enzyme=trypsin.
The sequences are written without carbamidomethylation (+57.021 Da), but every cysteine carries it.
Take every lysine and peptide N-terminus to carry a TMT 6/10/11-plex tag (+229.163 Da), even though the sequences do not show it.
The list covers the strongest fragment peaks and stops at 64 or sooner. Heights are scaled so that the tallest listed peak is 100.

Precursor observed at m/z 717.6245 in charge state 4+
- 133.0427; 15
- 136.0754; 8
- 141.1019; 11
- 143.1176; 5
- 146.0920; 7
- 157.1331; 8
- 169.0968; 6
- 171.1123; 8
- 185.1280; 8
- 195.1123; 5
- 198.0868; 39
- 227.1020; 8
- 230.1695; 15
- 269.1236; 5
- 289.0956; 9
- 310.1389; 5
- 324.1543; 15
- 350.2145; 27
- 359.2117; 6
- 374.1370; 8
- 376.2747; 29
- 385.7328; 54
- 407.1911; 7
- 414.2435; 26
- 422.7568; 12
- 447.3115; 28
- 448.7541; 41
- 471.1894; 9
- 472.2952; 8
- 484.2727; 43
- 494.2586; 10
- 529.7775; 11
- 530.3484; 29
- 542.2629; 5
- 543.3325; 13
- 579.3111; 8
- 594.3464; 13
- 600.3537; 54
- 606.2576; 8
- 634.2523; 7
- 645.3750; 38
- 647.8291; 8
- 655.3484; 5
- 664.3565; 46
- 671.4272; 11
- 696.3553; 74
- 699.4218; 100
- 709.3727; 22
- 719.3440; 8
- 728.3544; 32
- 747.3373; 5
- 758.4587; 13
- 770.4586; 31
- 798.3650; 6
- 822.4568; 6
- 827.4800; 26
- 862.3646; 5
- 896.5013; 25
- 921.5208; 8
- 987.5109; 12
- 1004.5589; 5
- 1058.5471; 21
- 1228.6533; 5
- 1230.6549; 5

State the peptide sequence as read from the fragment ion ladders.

Precursor record: m/z 717.6245 | charge 4+ | neutral mass 2866.469 Da.

y-ion ladder, read starting at the C-terminus, from H2O plus a proton (19.018):
y1 376.2747: +357.2569 = K(+229.16)
y2 447.3115: +71.0368 = A
y3 594.3464: +147.0349 = M(+15.99)
y4 709.3727: +115.0263 = D
y5 822.4568: +113.0841 = L/I
Gap between the last y ion and the whole peptide (MH+): 2045.02 = residues not identified by this step

b series, reading in from the N-terminus, initial value a proton (1.007):
b1 359.2117: +358.2044 = E with the terminal +229.16
b2 472.2952: +113.0835 = L/I
b3 543.3325: +71.0373 = A
b4 600.3537: +57.0212 = G
b5 699.4218: +99.0681 = V
b6 770.4586: +71.0368 = A
b7 827.4800: +57.0214 = G
b8 987.5109: +160.0309 = C(+57.02)
b9 1058.5471: +71.0362 = A
b11 1228.6533: +170.1062 = a gap that could be A + V, or G + L/I

Joining the ladders at b 1228.6533 and y 822.4568: 817.37 = residues not identified by this step

Partial sequence: ELAGVAGCA[170.1062][817.37]LDM[Oxidation]AK. Leu and Ile weigh the same, so both are written L.

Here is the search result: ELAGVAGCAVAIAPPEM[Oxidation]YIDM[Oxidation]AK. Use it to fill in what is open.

VA accounts for the 170.1062 gap (calc. 170.106).
IAPPEM[Oxidation]Y accounts for the 817.37 gap (calc. 817.368).
Peptide mass: 2866.468 Da (calculated).

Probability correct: 99%
Labelled peaks: 699.42 b5, 696.36 y10-CH4SO++, 600.35 b4, 645.38 y4-CH4SO, 728.35 y10++, 770.46 b6, 376.27 y1, 530.35 y3-CH4SO, 447.31 y2, 827.48 b7, 709.37 y4, 1058.55 b9, 133.04 imm. C(cam), 230.17 cleaved tag, 324.15 internal PPE, 594.35 y3, 758.46 y5-CH4SO, 543.33 b3, 987.51 b8, 671.43 a5, 471.19 internal PPEM[Oxidation], 289.10 internal AGC, 136.08 imm. Y, 472.30 b2, 719.34 y10-H2O++, 374.14 internal PEM[Oxidation], 921.52 y6-CH4SO, 634.25 internal PPEM[Oxidation]Y, 822.46 y5, 359.21 b1, 1228.65 b11, 747.34 internal PPEM[Oxidation]YI